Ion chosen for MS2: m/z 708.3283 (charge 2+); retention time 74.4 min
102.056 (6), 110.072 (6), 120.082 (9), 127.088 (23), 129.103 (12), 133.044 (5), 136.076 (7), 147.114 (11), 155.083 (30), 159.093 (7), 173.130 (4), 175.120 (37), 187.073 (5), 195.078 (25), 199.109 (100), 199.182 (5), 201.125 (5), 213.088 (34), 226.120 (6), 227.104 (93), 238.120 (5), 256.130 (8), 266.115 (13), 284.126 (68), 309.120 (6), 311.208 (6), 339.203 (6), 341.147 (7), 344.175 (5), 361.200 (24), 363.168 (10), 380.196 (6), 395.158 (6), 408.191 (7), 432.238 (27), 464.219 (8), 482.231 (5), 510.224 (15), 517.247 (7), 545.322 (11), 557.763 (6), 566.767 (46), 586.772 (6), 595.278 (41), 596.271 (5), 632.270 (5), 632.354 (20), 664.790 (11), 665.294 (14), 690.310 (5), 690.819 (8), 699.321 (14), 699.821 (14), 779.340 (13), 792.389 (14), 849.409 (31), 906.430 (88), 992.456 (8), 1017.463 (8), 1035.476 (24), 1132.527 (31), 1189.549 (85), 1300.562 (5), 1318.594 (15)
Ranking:
1) PEGPEGGC[Carbamidomethyl]SLAWR | high
Monoisotopic mass: 1414.6299 Da | Error: +8.5 ppm | Share of listed intensity explained: 79% | Source protein: Long-chain fatty acid transport protein 3 (SLC27A3, Q5K4L6) | Location: 58-70 | Protein's organism: Homo sapiens | Measured neutral mass: 1414.642 Da
Assigned peaks: 175.12 -> y1, 361.20 -> y2, 432.24 -> y3, 545.32 -> y4, 632.35 -> y5, 792.39 -> y6, 849.41 -> y7, 906.43 -> y8, 1035.48 -> y9, 1132.53 -> y10, 566.77 -> y10^2, 1189.55 -> y11, 595.28 -> y11^2, 1318.59 -> y12, 227.10 -> b2, 284.13 -> b3, 510.22 -> b5, 344.18 -> y2-NH3, 1017.46 -> y9-H2O, 557.76 -> y10-H2O^2, 266.12 -> b3-H2O, 363.17 -> b4-H2O, 199.11 -> a2, 256.13 -> a3, 482.23 -> a5, 699.32 -> prec-H2O^2, 127.09 -> internal-GP-CO, 155.08 -> internal-GP, 173.13 -> internal-SL-CO, 187.07 -> internal-EG, 201.13 -> internal-SL, 341.15 -> internal-GPEG, 102.06 -> immonium E, 133.04 -> immonium C(cam), 159.09 -> immonium W, 699.82 -> prec-H2O^2+i

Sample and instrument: Organism: Homo sapiens. Experimental condition: method: Q Exactive, LC-MS/MS. The spectra were recorded with HCD fragmentation.